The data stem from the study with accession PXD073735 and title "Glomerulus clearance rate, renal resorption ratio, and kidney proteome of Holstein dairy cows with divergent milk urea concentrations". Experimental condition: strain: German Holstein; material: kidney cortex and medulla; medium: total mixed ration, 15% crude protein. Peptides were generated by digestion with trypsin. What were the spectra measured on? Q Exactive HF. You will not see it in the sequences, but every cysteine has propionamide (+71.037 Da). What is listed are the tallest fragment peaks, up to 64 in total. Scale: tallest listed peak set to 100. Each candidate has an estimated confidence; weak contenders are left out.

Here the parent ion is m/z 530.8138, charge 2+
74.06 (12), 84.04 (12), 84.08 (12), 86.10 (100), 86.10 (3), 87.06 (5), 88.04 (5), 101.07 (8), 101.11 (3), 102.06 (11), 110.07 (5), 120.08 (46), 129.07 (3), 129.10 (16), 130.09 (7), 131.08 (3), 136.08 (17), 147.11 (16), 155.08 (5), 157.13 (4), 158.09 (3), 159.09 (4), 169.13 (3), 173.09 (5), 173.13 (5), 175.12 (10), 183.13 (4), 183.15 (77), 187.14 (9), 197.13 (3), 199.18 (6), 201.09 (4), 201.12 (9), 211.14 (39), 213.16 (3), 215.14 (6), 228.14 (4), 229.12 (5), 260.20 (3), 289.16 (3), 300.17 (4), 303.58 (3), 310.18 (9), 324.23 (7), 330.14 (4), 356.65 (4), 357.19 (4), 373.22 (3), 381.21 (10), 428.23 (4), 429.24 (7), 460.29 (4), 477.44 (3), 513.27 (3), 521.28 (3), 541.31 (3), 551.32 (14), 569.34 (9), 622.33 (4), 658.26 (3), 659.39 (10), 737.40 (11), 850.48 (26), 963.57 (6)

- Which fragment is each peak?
  86.10 -> immonium L/I | 183.15 -> a2 | 211.14 -> b2 | 850.48 -> y7 | 136.08 -> immonium Y | 129.10 -> y1-H2O | 147.11 -> y1 | 551.32 -> y5 | 84.08 -> immonium K-NH3 | 737.40 -> y6 | 381.21 -> y3 | 310.18 -> y2 | 130.09 -> y1-NH3 | 324.23 -> b3 | 963.57 -> y8 | 357.19 -> internal LWG | 159.09 -> immonium W | 428.23 -> internal WGLA | 101.11 -> immonium K

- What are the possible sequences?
  PILWGLAYK - 99%

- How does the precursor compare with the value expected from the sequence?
  The theoretical m/z is 530.8131, which gives an error of +1.3 ppm.

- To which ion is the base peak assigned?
  The signal at m/z 86.10 is annotated immonium L/I: the immonium ion of leucine or isoleucine.

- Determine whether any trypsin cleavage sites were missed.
  Zero.